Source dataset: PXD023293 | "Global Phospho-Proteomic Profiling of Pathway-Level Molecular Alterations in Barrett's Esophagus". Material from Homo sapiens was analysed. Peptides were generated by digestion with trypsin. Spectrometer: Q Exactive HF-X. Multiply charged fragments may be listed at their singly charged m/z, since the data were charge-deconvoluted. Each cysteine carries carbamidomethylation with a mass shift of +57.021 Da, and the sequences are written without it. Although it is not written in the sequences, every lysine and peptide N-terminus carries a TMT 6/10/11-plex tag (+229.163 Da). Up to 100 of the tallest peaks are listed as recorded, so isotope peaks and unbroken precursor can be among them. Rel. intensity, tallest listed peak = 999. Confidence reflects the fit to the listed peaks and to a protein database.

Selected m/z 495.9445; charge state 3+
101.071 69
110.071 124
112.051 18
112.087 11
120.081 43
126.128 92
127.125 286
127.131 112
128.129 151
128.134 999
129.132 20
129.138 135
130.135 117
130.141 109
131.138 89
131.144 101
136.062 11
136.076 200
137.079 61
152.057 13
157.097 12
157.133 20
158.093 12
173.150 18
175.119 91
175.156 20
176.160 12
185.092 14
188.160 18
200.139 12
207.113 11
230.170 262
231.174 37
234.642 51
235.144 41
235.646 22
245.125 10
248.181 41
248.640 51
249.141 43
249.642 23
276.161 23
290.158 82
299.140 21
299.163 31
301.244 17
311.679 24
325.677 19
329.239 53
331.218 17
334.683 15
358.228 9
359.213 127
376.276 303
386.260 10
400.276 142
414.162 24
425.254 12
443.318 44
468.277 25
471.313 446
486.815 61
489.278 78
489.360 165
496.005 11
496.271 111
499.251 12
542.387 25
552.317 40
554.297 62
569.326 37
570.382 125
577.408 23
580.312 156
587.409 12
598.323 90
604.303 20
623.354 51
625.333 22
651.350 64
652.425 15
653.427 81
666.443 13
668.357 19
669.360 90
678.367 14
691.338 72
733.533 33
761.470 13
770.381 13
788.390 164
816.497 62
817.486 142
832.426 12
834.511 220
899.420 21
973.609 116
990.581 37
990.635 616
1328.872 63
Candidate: VAAVQPSDNISR (0.99)
Chemical formula: C60[13C]4H109N18[15N]O21
Theoretical neutral mass: 1484.8150 Da
Bond coverage: 9 of 11
Measured neutral mass: 1484.812 Da
Order not fixed by the main ion series: N9-S11
Peak identities: 101.071 (Q immonium); 112.087 (R-NH3 immonium); 126.128 (reporter ion); 127.125 (reporter ion); 127.131 (reporter ion); 128.129 (reporter ion); 128.134 (reporter ion); 129.132 (reporter ion); 129.138 (reporter ion); 130.135 (reporter ion); 130.141 (reporter ion); 131.138 (reporter ion); 131.144 (reporter ion); 158.093 (y1-NH3); 175.119 (y1); 230.170 (whole tag); 231.174 (whole tag isotope); 245.125 (y2-NH3); 301.244 (a1); 329.239 (b1); 400.276 (b2); 414.162 (int(PSDN)); 443.318 (a3); 471.313 (b3); 489.278 (y4); 542.387 (a4); 570.382 (b4); 604.303 (y5); 691.338 (y6); 770.381 (y7-H2O); 788.390 (y7); 899.420 (y8-NH3)